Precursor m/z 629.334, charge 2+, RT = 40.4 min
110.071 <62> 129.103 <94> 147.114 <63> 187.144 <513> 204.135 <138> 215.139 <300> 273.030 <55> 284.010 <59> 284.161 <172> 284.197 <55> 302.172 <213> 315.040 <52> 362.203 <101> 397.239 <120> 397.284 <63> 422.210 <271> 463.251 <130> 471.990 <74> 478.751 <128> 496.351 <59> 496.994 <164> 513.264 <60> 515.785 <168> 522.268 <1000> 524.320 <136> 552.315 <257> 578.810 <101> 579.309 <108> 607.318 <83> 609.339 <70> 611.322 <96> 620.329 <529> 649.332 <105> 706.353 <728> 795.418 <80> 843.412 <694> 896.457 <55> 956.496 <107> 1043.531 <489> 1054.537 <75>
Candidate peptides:
1. TLSLHGWTGTGK - 99%
PTMs: none
Theoretical neutral mass: 1256.6513 Da
Matched intensity: 87%
Cleavages seen: 10 of 11
Species: Homo sapiens
Measured neutral mass: 1256.653 Da
Order not fixed by the main ion series: G9-T10
Peak assignments:
147.114 → y1
204.135 → y2
362.203 → y4
463.251 → y5
649.332 → y6
706.353 → y7
843.412 → y8
422.210 → y8(2+)
956.496 → y9
478.751 → y9(2+)
1043.531 → y10
522.268 → y10(2+)
578.810 → y11(2+)
215.139 → b2
302.172 → b3
552.315 → b5
609.339 → b6
795.418 → b7
896.457 → b8
1054.537 → b10
129.103 → y1-H2O
513.264 → y10-H2O(2+)
284.161 → b3-H2O
187.144 → a2
524.320 → a5
620.329 → precursor-H2O(2+)
110.071 → Imm-H
579.309 → y11(2+) M+1

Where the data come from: Sample from Homo sapiens. The technique used to fragment the peptides was HCD.